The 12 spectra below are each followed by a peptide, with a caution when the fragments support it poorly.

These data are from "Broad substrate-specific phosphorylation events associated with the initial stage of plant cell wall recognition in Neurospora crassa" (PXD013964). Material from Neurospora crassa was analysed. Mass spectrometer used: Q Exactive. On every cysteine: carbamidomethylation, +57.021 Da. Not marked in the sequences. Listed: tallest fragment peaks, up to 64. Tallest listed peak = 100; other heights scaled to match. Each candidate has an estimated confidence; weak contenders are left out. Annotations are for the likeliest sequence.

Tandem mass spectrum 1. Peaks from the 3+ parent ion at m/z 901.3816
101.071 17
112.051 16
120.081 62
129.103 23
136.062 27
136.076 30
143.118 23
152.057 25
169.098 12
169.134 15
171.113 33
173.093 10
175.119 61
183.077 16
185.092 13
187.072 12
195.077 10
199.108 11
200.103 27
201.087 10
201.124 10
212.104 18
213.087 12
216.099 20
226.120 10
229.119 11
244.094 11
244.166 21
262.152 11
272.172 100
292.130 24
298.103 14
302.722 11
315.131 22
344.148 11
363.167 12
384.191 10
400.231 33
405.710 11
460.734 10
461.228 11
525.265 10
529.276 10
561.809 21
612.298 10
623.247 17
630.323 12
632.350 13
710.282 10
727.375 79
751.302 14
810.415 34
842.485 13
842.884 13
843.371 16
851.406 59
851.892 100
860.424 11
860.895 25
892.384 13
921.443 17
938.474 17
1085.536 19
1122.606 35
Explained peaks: y1 (175.119) | y2 (272.172) | y3 (400.231) | y4 (529.276) | y5 (630.323) | y6 (727.375) | b2 (200.103) | b3 (315.131) | y7-H3PO4 (810.415) | y7-H3PO4^2 (405.710) | y8-H3PO4 (938.474) | y9-H3PO4 (1085.536) | b2-NH3 (183.077) | b3-NH3 (298.103) | Q immonium (101.071) | F immonium (120.081)
Top candidate: AQDPDTTM(ox)EGESQLFQT(ph)PTEQPR
Confidence in the match: almost certain
Calculated mass: 2701.1215 Da
Cleavages seen: 8 of 22

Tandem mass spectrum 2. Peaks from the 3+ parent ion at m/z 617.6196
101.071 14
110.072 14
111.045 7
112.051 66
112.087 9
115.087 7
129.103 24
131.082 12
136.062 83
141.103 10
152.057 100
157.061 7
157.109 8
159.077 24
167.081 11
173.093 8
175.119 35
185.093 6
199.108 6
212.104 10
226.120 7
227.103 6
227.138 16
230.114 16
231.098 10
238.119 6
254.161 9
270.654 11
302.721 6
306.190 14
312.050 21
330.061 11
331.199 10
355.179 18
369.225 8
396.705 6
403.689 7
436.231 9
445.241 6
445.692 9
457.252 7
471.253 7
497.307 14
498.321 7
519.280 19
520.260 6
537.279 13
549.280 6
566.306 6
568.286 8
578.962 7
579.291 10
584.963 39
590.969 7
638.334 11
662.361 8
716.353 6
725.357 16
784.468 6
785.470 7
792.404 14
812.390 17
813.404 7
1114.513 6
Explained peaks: y1 (175.119) | y4 (436.231) | y5 (537.279) | y7 (725.357) | y8 (812.390) | y11 (1114.513) | b2^2 (157.109) | b4-H3PO4^2 (227.138) | b5-H3PO4^2 (270.654) | b7-H2O^2 (403.689) | b9-H3PO4^2 (471.253) | b15-H3PO4^2 (716.353) | p-H3PO4^3 (584.963) | Q immonium (101.071) | R-NH3 immonium (112.087) | y8 iso1 (813.404)
Top candidate: RRAS(ph)SVSSQSSTTGGFR
Confidence in the match: highly likely
Runners-up: RRASS(ph)VSSQSSTTGGFR (less likely)
Localization is not certain.
Calculated mass: 1849.8432 Da
Cleavages seen: 7 of 16

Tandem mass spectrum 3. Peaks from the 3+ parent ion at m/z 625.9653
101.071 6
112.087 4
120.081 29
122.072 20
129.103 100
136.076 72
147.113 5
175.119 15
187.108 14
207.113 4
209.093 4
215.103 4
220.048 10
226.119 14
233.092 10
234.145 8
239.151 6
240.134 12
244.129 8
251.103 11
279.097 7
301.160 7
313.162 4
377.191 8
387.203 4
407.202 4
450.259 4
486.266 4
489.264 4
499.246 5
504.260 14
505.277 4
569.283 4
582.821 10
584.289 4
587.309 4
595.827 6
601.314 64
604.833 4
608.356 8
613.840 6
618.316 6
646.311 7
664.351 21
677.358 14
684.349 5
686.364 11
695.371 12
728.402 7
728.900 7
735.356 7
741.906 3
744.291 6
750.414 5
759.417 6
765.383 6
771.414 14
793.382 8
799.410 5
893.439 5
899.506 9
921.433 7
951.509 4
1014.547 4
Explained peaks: y1 (175.119) | y4 (504.260) | y5 (601.314) | y5^2 (301.160) | y13^2 (799.410) | b2 (279.097) | b12^2 (735.356) | y5-NH3 (584.289) | y6-H3PO4 (684.349) | y11-H3PO4^2 (604.833) | y13-H3PO4^2 (750.414) | b12-H3PO4^2 (686.364) | a2 (251.103) | internal-YGR (377.191) | R-NH3 immonium (112.087) | Y immonium (136.076)
Top candidate: YDKYGRPLTT(ph)PPMTR
Confidence in the match: highly likely
Runners-up: YDKYGRPLT(ph)TPPMTR (less likely)
Localization is not certain.
Calculated mass: 1874.8750 Da
Cleavages seen: 5 of 14

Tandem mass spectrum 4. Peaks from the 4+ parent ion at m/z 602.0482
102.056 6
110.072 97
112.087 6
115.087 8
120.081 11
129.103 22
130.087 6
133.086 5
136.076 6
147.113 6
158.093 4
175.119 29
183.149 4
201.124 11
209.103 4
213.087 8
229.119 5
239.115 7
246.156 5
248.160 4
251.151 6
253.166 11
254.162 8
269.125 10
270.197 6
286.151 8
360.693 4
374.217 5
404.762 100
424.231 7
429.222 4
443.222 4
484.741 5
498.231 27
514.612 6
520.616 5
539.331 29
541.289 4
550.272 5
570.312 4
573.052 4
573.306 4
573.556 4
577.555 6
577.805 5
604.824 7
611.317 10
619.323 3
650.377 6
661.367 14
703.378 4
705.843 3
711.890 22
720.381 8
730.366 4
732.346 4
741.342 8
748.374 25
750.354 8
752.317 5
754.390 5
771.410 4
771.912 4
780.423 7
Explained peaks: y1 (175.119) | y5 (539.331) | y7^2 (404.762) | y10^2 (570.312) | b2 (286.151) | b4 (498.231) | b5 (611.317) | b6 (748.374) | b7^2 (443.222) | y1-NH3 (158.093) | y11-H3PO4^2 (604.824) | y12-H3PO4^2 (661.367) | y13-H3PO4^2 (711.890) | y14-H3PO4^2 (780.423) | b2-NH3 (269.125) | b6-H2O (730.366) | b8-H2O^2 (484.741) | b13-H3PO4^2 (750.354) | a1 (102.056) | a6 (720.381) | p-H3PO4^4 (577.555) | internal-DL-CO (201.124) | internal-PD (213.087) | internal-DL (229.119) | internal-HT (239.115) | internal-LH (251.151) | internal-RP (254.162) | internal-LR (270.197) | H immonium (110.072) | R-NH3 immonium (112.087) | p-H3PO4^4 iso1 (577.805)
Top candidate: ERPDLHHTLS(ph)SEDLRPPAVR
Confidence in the match: highly likely
Runners-up: ERPDLHHTLSS(ph)EDLRPPAVR (less likely)
Localization is not certain.
Calculated mass: 2404.1649 Da
Cleavages seen: 9 of 19

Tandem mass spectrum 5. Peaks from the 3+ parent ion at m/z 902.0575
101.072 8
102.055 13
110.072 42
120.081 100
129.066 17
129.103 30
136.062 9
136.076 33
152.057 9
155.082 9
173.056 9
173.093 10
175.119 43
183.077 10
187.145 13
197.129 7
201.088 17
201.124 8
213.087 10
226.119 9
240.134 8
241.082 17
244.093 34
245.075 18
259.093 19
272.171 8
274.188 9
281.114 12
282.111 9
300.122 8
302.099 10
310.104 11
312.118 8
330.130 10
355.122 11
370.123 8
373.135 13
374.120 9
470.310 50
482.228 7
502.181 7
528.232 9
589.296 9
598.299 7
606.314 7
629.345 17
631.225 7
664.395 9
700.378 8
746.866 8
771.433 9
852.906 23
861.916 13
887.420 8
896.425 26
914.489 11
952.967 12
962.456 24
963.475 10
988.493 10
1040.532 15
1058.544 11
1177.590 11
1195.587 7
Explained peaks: y1 (175.119) | y2 (274.188) | y4 (470.310) | y6 (664.395) | y8 (914.489) | y10 (1058.544) | y11 (1195.587) | y11^2 (598.299) | y16^2 (861.916) | b2 (129.066) | b3 (244.093) | b4 (373.135) | b5 (502.181) | b6 (631.225) | y10-H2O (1040.532) | y11-H2O (1177.590) | y11-H2O^2 (589.296) | y14-H2O^2 (746.866) | y16-H2O^2 (852.906) | y17-H3PO4^2 (896.425) | y18-H3PO4^2 (952.967) | y19-H3PO4^2 (988.493) | b4-H2O (355.122) | a2 (101.072) | internal-GD (173.056) | internal-EA-CO (173.093) | internal-EA-H2O (183.077) | internal-PV (197.129) | internal-EA (201.088) | internal-SL (201.124) | internal-PD (213.087) | internal-EE-H2O (241.082) | internal-DE (245.075) | internal-EE (259.093) | internal-PDS-H2O (282.111) | internal-PDS (300.122) | internal-GDE (302.099) | internal-EEA-H2O (312.118) | internal-EEA (330.130) | internal-DEE (374.120) | internal-PDSLD (528.232) | E immonium (102.055) | H immonium (110.072) | Y immonium (136.076)
Top candidate: AGDEEEALS(ph)PDSLDHGSSYGHPVVR
Confidence in the match: less likely
Runners-up: AGDEEEALSPDSLDHGS(ph)SYGHPVVR (less likely); AGDEEEALSPDS(ph)LDHGSSYGHPVVR (less likely)
Localization is not certain.

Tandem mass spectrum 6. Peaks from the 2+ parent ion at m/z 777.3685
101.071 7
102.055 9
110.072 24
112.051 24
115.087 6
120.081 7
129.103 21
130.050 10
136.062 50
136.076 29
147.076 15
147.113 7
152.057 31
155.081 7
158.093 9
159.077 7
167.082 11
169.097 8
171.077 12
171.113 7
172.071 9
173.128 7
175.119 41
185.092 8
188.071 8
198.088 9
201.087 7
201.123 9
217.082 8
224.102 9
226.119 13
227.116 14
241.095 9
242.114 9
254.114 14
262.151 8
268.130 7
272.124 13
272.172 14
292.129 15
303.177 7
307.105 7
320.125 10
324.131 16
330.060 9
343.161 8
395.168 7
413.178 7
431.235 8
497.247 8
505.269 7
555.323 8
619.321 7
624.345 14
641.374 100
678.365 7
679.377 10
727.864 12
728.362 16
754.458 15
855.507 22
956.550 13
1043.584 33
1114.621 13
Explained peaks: y1 (175.119) | y2 (303.177) | y3 (431.235) | y5 (641.374) | y6 (754.458) | y7 (855.507) | y8 (956.550) | y9 (1043.584) | y10 (1114.621) | b2 (172.071) | y1-NH3 (158.093) | y5-NH3 (624.345) | b3-H3PO4 (241.095) | b5-H3PO4 (413.178) | Q immonium (101.071)
Top candidate: GNS(ph)TASTTLPIQQR
Confidence in the match: about even
Runners-up: GNST(ph)ASTTLPIQQR (about even)
Localization is not certain.

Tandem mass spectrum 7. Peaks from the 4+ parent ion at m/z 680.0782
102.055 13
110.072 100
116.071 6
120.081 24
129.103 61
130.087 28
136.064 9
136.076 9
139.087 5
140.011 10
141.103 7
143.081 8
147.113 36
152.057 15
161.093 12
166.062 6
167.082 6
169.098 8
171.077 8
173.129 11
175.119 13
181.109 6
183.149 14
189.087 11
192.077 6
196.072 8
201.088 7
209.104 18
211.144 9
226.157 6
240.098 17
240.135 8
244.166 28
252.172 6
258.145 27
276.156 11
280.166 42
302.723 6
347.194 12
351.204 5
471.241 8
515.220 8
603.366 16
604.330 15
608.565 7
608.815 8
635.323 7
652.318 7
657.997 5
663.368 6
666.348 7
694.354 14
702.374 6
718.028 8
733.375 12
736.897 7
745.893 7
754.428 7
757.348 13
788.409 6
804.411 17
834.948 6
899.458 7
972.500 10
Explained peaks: nothing assigned
Top candidate: not identified

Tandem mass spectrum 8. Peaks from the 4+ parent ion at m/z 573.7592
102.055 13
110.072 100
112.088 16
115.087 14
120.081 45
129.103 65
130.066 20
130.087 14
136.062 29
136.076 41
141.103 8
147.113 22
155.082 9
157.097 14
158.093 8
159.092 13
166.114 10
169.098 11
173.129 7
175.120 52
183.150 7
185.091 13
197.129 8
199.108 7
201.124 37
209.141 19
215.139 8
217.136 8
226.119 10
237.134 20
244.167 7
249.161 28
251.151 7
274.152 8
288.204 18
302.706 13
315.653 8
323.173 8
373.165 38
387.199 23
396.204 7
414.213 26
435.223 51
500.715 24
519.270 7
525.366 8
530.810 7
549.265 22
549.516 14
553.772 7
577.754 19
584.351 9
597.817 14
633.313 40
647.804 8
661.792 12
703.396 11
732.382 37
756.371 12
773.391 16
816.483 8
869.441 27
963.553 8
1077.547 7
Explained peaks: y1 (175.120) | y2^2 (166.114) | y4^2 (274.152) | y5^3 (226.119) | y6 (773.391) | y6^2 (387.199) | y11^2 (597.817) | b5^2 (315.653) | b6^2 (373.165) | y1-NH3 (158.093) | y6-NH3 (756.371) | b8-H3PO4^2 (500.715) | b10-H3PO4^2 (577.754) | p-H3PO4^4 (549.265) | internal-PGPA (323.173) | E immonium (102.055) | R-NH3 immonium (112.088) | W immonium (159.092) | p-H3PO4^4 iso1 (549.516)
Top candidate: RSDRDDWS(ph)PGPAVPESERR
Confidence in the match: highly likely
Calculated mass: 2291.0080 Da
Cleavages seen: 8 of 18

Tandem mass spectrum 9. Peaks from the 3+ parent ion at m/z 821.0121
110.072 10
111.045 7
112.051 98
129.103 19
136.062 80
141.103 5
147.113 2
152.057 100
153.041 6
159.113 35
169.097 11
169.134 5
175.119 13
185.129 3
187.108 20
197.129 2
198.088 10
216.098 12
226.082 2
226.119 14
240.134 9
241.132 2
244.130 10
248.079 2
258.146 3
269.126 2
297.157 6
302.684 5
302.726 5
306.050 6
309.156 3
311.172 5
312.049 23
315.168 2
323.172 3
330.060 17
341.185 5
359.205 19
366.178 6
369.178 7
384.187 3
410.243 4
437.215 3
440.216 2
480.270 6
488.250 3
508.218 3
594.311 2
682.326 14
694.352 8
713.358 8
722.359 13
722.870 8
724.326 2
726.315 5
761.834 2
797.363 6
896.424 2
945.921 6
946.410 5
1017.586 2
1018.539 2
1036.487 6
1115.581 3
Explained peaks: y1 (175.119) | y3 (359.205) | y4 (488.250) | y6 (682.326) | y7 (797.363) | y8 (896.424) | b2 (187.108) | b3 (258.146) | b4 (315.168) | y10-H3PO4 (1036.487) | y14-H3PO4^2 (726.315) | y15-H3PO4^2 (761.834) | y19-H3PO4^2 (945.921) | b2-H2O (169.097) | b3-H2O (240.134) | b4-H2O (297.157) | b5-H2O (384.187) | b9-H2O (694.352) | a2 (159.113) | internal-AGS-H2O (198.088) | internal-AGS (216.098) | internal-APAA (311.172) | internal-PAAE (369.178) | internal-PAAEA (440.216) | H immonium (110.072) | y19-H3PO4^2 iso1 (946.410)
Top candidate: SVAGSAPAAEAGNDEAS(ph)VDGHEPSR
Confidence in the match: almost certain
Calculated mass: 2460.0191 Da
Cleavages seen: 9 of 24

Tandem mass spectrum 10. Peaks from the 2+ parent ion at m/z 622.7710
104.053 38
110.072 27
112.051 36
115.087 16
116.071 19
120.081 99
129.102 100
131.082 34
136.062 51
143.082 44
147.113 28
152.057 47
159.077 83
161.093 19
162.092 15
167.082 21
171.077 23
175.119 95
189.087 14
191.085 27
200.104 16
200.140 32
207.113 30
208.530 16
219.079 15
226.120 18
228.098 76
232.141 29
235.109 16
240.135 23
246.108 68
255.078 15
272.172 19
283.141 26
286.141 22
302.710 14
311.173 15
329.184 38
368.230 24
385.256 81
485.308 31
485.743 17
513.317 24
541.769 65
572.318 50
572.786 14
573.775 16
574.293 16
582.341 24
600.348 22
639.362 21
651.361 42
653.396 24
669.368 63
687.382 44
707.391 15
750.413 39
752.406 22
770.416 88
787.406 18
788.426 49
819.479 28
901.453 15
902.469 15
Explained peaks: y1 (175.119) | y3 (385.256) | y4 (513.317) | y5 (600.348) | b2 (159.077) | b3 (246.108) | y3-NH3 (368.230) | y5-H2O (582.341) | y6-H3PO4 (669.368) | y7-H3PO4 (770.416) | y8-H3PO4 (901.453) | b3-H2O (228.098) | a2 (131.082) | M immonium (104.053) | y8-H3PO4 iso1 (902.469)
Top candidate: TGSMTS(ph)SQPLR
Confidence in the match: about even
Runners-up: TGSMT(ph)SSQPLR (less likely); TGSMTSS(ph)QPLR (less likely); TGS(ph)MTSSQPLR (less likely)
Localization is not certain.

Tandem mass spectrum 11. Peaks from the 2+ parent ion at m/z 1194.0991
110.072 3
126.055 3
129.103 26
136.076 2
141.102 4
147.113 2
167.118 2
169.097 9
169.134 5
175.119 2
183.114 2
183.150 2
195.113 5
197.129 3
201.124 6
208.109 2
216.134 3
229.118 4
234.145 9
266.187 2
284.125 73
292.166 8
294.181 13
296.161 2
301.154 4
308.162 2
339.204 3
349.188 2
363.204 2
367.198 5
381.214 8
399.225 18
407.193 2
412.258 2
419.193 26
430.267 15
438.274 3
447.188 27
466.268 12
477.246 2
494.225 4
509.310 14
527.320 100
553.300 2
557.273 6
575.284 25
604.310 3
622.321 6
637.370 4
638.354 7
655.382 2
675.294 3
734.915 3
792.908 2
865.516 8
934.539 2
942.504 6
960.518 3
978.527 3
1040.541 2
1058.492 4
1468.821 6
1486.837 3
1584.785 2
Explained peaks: nothing assigned
Top candidate: no peptide assigned

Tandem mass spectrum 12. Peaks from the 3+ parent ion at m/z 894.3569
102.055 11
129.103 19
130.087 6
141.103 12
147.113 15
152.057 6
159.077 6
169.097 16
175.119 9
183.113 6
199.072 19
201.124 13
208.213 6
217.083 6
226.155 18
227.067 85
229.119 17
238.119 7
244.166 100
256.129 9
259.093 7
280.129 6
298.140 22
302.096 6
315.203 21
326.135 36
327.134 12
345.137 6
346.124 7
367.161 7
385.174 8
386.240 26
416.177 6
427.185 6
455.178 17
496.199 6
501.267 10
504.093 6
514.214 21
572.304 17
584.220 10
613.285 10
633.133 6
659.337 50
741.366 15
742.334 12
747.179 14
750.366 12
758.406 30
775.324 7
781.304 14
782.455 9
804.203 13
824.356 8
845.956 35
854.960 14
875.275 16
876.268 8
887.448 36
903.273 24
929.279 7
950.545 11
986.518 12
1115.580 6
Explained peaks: y1 (147.113) | y2 (244.166) | y3 (315.203) | y4 (386.240) | y5 (501.267) | y6 (572.304) | y7 (659.337) | y8 (758.406) | y9 (887.448) | y10 (986.518) | y15^2 (750.366) | y1-H2O (129.103) | y1-NH3 (130.087) | y2-H2O (226.155) | internal-PAS-H2O (238.119) | internal-PAS (256.129) | internal-SADA (345.137) | internal-SEE (346.124) | internal-PASE (385.174) | internal-PASEE (514.214) | internal-PASEEV (613.285) | E immonium (102.055)
Top candidate: M(ox)S(ph)DVEENT(ph)VPASEEVEVSADAAPK via the M+1 peak
Confidence in the match: about even
Runners-up: M(ox)S(ph)DVEENTVPAS(ph)EEVEVSADAAPK via the M+1 peak (less likely); M(ox)SDVEENT(ph)VPAS(ph)EEVEVSADAAPK via the M+1 peak (less likely); M(ox)S(ph)DVEEN(deam)T(ph)VPASEEVEVSADAAPK (less likely)